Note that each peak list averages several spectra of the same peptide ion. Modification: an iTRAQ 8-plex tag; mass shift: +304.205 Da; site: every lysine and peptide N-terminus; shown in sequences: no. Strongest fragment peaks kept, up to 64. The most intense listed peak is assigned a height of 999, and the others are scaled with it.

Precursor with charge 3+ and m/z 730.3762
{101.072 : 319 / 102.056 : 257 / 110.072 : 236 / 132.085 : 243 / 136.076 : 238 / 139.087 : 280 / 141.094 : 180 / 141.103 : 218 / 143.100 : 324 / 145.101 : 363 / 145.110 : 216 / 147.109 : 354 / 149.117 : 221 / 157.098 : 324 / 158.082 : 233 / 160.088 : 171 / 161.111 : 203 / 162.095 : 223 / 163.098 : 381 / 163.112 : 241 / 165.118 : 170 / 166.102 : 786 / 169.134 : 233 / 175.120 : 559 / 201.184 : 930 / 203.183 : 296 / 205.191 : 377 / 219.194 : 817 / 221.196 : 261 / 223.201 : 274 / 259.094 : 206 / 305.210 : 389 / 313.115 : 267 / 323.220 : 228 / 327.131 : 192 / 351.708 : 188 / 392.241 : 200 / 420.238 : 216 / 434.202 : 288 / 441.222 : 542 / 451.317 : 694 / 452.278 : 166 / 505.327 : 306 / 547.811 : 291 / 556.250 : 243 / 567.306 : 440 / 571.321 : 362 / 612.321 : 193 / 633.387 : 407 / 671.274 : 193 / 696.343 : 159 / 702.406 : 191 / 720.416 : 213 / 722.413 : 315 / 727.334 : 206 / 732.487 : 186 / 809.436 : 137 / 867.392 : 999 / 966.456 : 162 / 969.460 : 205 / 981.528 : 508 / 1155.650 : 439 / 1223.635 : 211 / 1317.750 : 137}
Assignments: 101.072 imm. Q; 102.056 imm. E; 110.072 imm. H; 175.120 y1; 305.210 cleaved tag; 327.131 y5-H2O²⁺; 392.241 b1; 434.202 y7²⁺; 441.222 y3; 505.327 b2; 556.250 y4; 633.387 b3; 671.274 y5; 702.406 b4-H2O; 720.416 b4; 867.392 y7; 966.456 y8; 981.528 b6; 1223.635 b8
Best candidate: SLQSFNLEVPVDDHER
Posterior probability: 0.99
Other possibilities: none found
Mods: only the fixed ones
Monoisotopic mass: 2188.1067 Da
Explained intensity: 32%

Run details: The material is from Escherichia coli. Method used for fragmentation: HCD.